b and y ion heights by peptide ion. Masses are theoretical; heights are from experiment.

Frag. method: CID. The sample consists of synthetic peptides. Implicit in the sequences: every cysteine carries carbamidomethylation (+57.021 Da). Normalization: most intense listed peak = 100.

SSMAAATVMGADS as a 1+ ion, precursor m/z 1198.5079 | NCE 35
m/z: 448.186; height: 2; label: b5 / m/z: 480.176; height: 3; label: y5 / m/z: 519.223; height: 6; label: b6 / m/z: 579.244; height: 12; label: y6 / m/z: 620.271; height: 8; label: b7 / m/z: 680.292; height: 17; label: y7 / m/z: 719.339; height: 29; label: b8 / m/z: 751.329; height: 9; label: y8 / m/z: 822.366; height: 8; label: y9 / m/z: 850.380; height: 35; label: b9
m/z: 893.403; height: 8; label: y10 / m/z: 907.401; height: 21; label: b10 / m/z: 978.438; height: 59; label: b11 / m/z: 1024.444; height: 3; label: y11 / m/z: 1093.465; height: 100; label: b12 / m/z: 1111.476; height: 6; label: y12

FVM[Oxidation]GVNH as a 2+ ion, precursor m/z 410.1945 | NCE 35
m/z: 156.077; height: 3; label: y1 / m/z: 247.144; height: 34; label: b2 / m/z: 270.120; height: 5; label: y2 / m/z: 287.126; height: 8; label: y5++ / m/z: 336.660; height: 8; label: y6++ / m/z: 369.188; height: 4; label: y3 / m/z: 394.180; height: 30; label: b3 / m/z: 426.210; height: 43; label: y4 / m/z: 451.201; height: 2; label: b4 / m/z: 550.269; height: 4; label: b5
m/z: 573.245; height: 100; label: y5 / m/z: 664.312; height: 2; label: b6 / m/z: 672.313; height: 3; label: y6

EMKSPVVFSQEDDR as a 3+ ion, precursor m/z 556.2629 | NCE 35
m/z: 175.119; height: 4; label: y1 / m/z: 261.090; height: 2; label: b2 / m/z: 290.146; height: 6; label: y2 / m/z: 331.641; height: 9; label: y5++ / m/z: 375.157; height: 45; label: y6++ / m/z: 386.207; height: 11; label: b7++ / m/z: 389.185; height: 6; label: b3 / m/z: 405.173; height: 28; label: y3 / m/z: 448.691; height: 100; label: y7++ / m/z: 459.741; height: 19; label: b8++
m/z: 476.217; height: 13; label: b4 / m/z: 498.225; height: 23; label: y8++ / m/z: 503.257; height: 23; label: b9++ / m/z: 534.215; height: 57; label: y4 / m/z: 547.759; height: 15; label: y9++ / m/z: 567.287; height: 11; label: b10++ / m/z: 596.286; height: 15; label: y10++ / m/z: 631.808; height: 30; label: b11++ / m/z: 662.274; height: 36; label: y5 / m/z: 672.339; height: 11; label: b6
m/z: 689.321; height: 57; label: b12++ / m/z: 703.849; height: 9; label: y12++ / m/z: 746.835; height: 4; label: b13++ / m/z: 749.306; height: 43; label: y6 / m/z: 769.369; height: 4; label: y13++ / m/z: 771.407; height: 23; label: b7 / m/z: 896.374; height: 28; label: y7 / m/z: 918.475; height: 9; label: b8 / m/z: 995.443; height: 2; label: y8 / m/z: 1005.507; height: 4; label: b9

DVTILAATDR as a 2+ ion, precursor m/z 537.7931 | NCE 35
m/z: 175.119; height: 10; label: y1 / m/z: 215.103; height: 21; label: b2 / m/z: 267.138; height: 2; label: y5++ / m/z: 290.146; height: 23; label: y2 / m/z: 316.150; height: 16; label: b3 / m/z: 391.194; height: 65; label: y3 / m/z: 429.234; height: 44; label: b4 / m/z: 430.745; height: 25; label: y8++ / m/z: 462.231; height: 79; label: y4 / m/z: 480.280; height: 7; label: y9++
m/z: 533.268; height: 48; label: y5 / m/z: 542.318; height: 2; label: b5 / m/z: 613.356; height: 48; label: b6 / m/z: 646.352; height: 100; label: y6 / m/z: 684.393; height: 47; label: b7 / m/z: 759.436; height: 17; label: y7 / m/z: 785.440; height: 22; label: b8 / m/z: 860.484; height: 51; label: y8 / m/z: 900.467; height: 7; label: b9 / m/z: 959.552; height: 2; label: y9

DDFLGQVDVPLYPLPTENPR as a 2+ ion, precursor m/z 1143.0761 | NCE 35
m/z: 676.294; height: 3; label: b6 / m/z: 713.358; height: 14; label: y6 / m/z: 775.362; height: 8; label: b7 / m/z: 890.389; height: 7; label: b8 / m/z: 897.973; height: 2; label: y16++ / m/z: 923.495; height: 52; label: y8 / m/z: 954.515; height: 5; label: y17++ / m/z: 989.457; height: 45; label: b9 / m/z: 1086.510; height: 20; label: b10 / m/z: 1199.594; height: 7; label: b11
m/z: 1296.695; height: 100; label: y11 / m/z: 1362.658; height: 20; label: b12 / m/z: 1395.763; height: 7; label: y12 / m/z: 1510.790; height: 10; label: y13 / m/z: 1572.794; height: 5; label: b14 / m/z: 1609.858; height: 4; label: y14

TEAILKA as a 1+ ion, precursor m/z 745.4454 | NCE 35
m/z: 218.150; height: 8; label: y2 / m/z: 231.098; height: 13; label: b2 / m/z: 302.135; height: 56; label: b3 / m/z: 331.234; height: 28; label: y3 / m/z: 415.219; height: 100; label: b4 / m/z: 444.318; height: 6; label: y4 / m/z: 515.355; height: 51; label: y5 / m/z: 528.303; height: 68; label: b5 / m/z: 644.398; height: 2; label: y6 / m/z: 656.398; height: 14; label: b6

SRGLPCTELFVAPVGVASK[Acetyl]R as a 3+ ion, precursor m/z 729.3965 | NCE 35
m/z: 345.224; height: 4; label: y2 / m/z: 414.246; height: 2; label: b4 / m/z: 428.256; height: 32; label: y8++ / m/z: 432.257; height: 15; label: y3 / m/z: 463.775; height: 14; label: y9++ / m/z: 503.294; height: 15; label: y4 / m/z: 507.755; height: 4; label: b9++ / m/z: 513.309; height: 3; label: y10++ / m/z: 581.290; height: 18; label: b10++ / m/z: 586.843; height: 3; label: y11++
m/z: 602.362; height: 10; label: y5 / m/z: 630.824; height: 31; label: b11++ / m/z: 643.385; height: 5; label: y12++ / m/z: 659.383; height: 26; label: y6 / m/z: 666.342; height: 83; label: b12++ / m/z: 707.906; height: 3; label: y13++ / m/z: 714.869; height: 6; label: b13++ / m/z: 758.452; height: 5; label: y7 / m/z: 764.403; height: 19; label: b14++ / m/z: 792.914; height: 12; label: b15++
m/z: 842.448; height: 18; label: b16++ / m/z: 855.505; height: 100; label: y8 / m/z: 877.967; height: 19; label: b17++ / m/z: 886.972; height: 3; label: y16++ / m/z: 901.420; height: 2; label: b8 / m/z: 921.483; height: 13; label: b18++ / m/z: 926.542; height: 27; label: y9 / m/z: 943.514; height: 2; label: y17++ / m/z: 972.025; height: 2; label: y18++ / m/z: 1006.535; height: 6; label: b19++
m/z: 1014.504; height: 3; label: b9 / m/z: 1025.610; height: 9; label: y10 / m/z: 1161.572; height: 3; label: b10 / m/z: 1172.679; height: 2; label: y11 / m/z: 1260.641; height: 7; label: b11 / m/z: 1331.678; height: 17; label: b12

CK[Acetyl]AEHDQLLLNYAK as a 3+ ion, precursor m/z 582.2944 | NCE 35
m/z: 201.594; height: 2; label: b3++ / m/z: 218.150; height: 4; label: y2 / m/z: 304.674; height: 2; label: y5++ / m/z: 331.143; height: 11; label: b2 / m/z: 334.645; height: 8; label: b5++ / m/z: 361.216; height: 5; label: y6++ / m/z: 381.213; height: 9; label: y3 / m/z: 392.158; height: 23; label: b6++ / m/z: 402.181; height: 9; label: b3 / m/z: 417.758; height: 3; label: y7++
m/z: 456.187; height: 69; label: b7++ / m/z: 481.787; height: 7; label: y8++ / m/z: 495.256; height: 32; label: y4 / m/z: 512.729; height: 59; label: b8++ / m/z: 531.223; height: 8; label: b4 / m/z: 539.301; height: 5; label: y9++ / m/z: 569.271; height: 22; label: b9++ / m/z: 607.830; height: 9; label: y10++ / m/z: 608.340; height: 86; label: y5 / m/z: 625.814; height: 7; label: b10++
m/z: 668.282; height: 14; label: b5 / m/z: 672.351; height: 9; label: y11++ / m/z: 682.835; height: 10; label: b11++ / m/z: 707.870; height: 100; label: y12++ / m/z: 721.424; height: 93; label: y6 / m/z: 764.367; height: 13; label: b12++ / m/z: 783.309; height: 13; label: b6 / m/z: 792.923; height: 14; label: y13++ / m/z: 799.885; height: 4; label: b13++ / m/z: 834.508; height: 39; label: y7
m/z: 911.368; height: 11; label: b7 / m/z: 962.567; height: 14; label: y8 / m/z: 1024.452; height: 7; label: b8 / m/z: 1077.594; height: 7; label: y9 / m/z: 1137.536; height: 3; label: b9 / m/z: 1250.620; height: 1; label: b10

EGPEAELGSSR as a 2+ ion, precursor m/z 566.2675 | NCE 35
m/z: 175.119; height: 2; label: y1 / m/z: 262.151; height: 11; label: y2 / m/z: 349.183; height: 21; label: y3 / m/z: 406.204; height: 100; label: y4 / m/z: 413.167; height: 4; label: b4 / m/z: 473.235; height: 54; label: y9++ / m/z: 484.204; height: 8; label: b5 / m/z: 501.746; height: 5; label: y10++ / m/z: 519.289; height: 64; label: y5 / m/z: 613.246; height: 5; label: b6
m/z: 648.331; height: 79; label: y6 / m/z: 719.368; height: 38; label: y7 / m/z: 726.330; height: 10; label: b7 / m/z: 783.352; height: 3; label: b8 / m/z: 848.411; height: 2; label: y8 / m/z: 870.384; height: 1; label: b9 / m/z: 945.464; height: 2; label: y9

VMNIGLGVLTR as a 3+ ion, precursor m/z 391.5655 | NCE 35
m/z: 175.119; height: 42; label: y1 / m/z: 195.129; height: 12; label: y3++ / m/z: 231.116; height: 10; label: b2 / m/z: 244.663; height: 12; label: y4++ / m/z: 273.174; height: 48; label: y5++ / m/z: 276.167; height: 24; label: y2 / m/z: 329.716; height: 10; label: y6++ / m/z: 345.159; height: 10; label: b3 / m/z: 358.227; height: 6; label: y7++ / m/z: 458.243; height: 18; label: b4
m/z: 471.790; height: 16; label: y9++ / m/z: 488.319; height: 22; label: y4 / m/z: 515.265; height: 56; label: b5 / m/z: 537.310; height: 4; label: y10++ / m/z: 545.341; height: 46; label: y5 / m/z: 628.349; height: 52; label: b6 / m/z: 658.425; height: 4; label: y6 / m/z: 685.370; height: 100; label: b7 / m/z: 784.439; height: 6; label: b8

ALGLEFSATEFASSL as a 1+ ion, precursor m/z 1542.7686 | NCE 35
m/z: 484.277; height: 2; label: b5 / m/z: 524.271; height: 1; label: y5 / m/z: 631.345; height: 7; label: b6 / m/z: 653.314; height: 2; label: y6 / m/z: 718.377; height: 10; label: b7 / m/z: 754.362; height: 10; label: y7 / m/z: 789.414; height: 17; label: b8 / m/z: 825.399; height: 7; label: y8 / m/z: 890.462; height: 14; label: b9 / m/z: 912.431; height: 14; label: y9
m/z: 1019.504; height: 48; label: b10 / m/z: 1059.499; height: 12; label: y10 / m/z: 1166.573; height: 74; label: b11 / m/z: 1188.542; height: 6; label: y11 / m/z: 1237.610; height: 100; label: b12 / m/z: 1301.626; height: 2; label: y12 / m/z: 1324.642; height: 61; label: b13 / m/z: 1358.647; height: 16; label: y13 / m/z: 1411.674; height: 66; label: b14